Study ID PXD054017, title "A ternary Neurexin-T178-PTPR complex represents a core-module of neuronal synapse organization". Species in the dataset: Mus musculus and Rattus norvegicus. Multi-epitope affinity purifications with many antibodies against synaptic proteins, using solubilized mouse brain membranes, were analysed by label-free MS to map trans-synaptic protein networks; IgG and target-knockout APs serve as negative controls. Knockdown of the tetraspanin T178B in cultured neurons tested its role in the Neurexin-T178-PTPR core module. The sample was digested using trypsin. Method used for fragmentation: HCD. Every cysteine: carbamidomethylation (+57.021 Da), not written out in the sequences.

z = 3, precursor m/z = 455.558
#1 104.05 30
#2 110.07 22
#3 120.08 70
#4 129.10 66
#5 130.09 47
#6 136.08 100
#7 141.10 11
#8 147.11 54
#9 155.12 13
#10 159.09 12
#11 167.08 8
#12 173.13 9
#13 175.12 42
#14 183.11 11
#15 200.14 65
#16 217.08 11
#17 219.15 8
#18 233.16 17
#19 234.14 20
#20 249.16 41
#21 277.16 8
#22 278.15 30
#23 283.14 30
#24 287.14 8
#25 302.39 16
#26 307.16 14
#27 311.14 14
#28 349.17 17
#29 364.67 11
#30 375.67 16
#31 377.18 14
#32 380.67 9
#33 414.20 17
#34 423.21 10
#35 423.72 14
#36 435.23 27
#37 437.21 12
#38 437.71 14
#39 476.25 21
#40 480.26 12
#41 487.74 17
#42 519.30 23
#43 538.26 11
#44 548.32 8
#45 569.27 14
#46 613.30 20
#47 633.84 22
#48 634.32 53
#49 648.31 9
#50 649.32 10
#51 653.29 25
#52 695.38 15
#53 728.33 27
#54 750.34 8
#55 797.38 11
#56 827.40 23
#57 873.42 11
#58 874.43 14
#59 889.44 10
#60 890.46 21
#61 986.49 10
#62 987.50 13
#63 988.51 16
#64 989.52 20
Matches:
- NIYFVDHVSDR (high, 99%)
PTMs: none
Elemental formula: C61H89N17O19
Intensity explained: 35%
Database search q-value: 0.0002
Taxon: Mus musculus
Precursor neutral mass: 1363.652 Da
Order not fixed by the main ion series: N1-I2, S9-D10
Interpreted peaks: 175.12 is y1; 377.18 is y3; 476.25 is y4; 613.30 is y5; 307.16 is y5++; 728.33 is y6; 364.67 is y6++; 827.40 is y7; 414.20 is y7++; 487.74 is y8++; 569.27 is y9++; 538.26 is b4; 200.14 is a2; 110.07 is Imm-H; 120.08 is Imm-F; 136.08 is Imm-Y